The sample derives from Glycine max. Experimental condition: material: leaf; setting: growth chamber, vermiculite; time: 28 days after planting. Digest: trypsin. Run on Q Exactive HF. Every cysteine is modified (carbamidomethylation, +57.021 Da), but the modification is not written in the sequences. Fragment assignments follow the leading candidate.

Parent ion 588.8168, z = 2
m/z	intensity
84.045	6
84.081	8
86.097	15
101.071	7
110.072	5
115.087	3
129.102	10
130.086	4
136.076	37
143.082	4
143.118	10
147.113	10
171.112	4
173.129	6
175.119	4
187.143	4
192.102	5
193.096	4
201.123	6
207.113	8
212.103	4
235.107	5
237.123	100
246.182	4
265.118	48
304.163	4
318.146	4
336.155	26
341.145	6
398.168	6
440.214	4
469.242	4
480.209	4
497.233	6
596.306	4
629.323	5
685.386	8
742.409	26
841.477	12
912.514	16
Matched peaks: 147.113 = y1 +K; 246.182 = y2 +V; 685.386 = y6; 742.409 = y7 +G; 841.477 = y8 +V; 912.514 = y9 +A; 265.118 = b2 +TY; 336.155 = b3 +A; 129.102 = y1-18; 130.086 = y1-17; 318.146 = b3-18; 237.123 = a2; 143.118 = internal-AV-28; 171.112 = internal-AV; 207.113 = internal-YA-28; 212.103 = internal-PN; 235.107 = internal-YA; 341.145 = internal-PNE; 398.168 = internal-GPNE; 440.214 = internal-PNEV; 84.045 = imm E-18; 84.081 = imm K-17; 136.076 = imm Y
Possible sequences:
- TYAVGPNEVVK (very high)
Formula: C53H85N13O17 | Calculated monoisotopic mass: 1175.6186 Da | Share of listed intensity explained: 80% | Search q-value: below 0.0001 | Protein's organism: Glycine max | Order not fixed by the main ion series: T1-Y2, P6-V9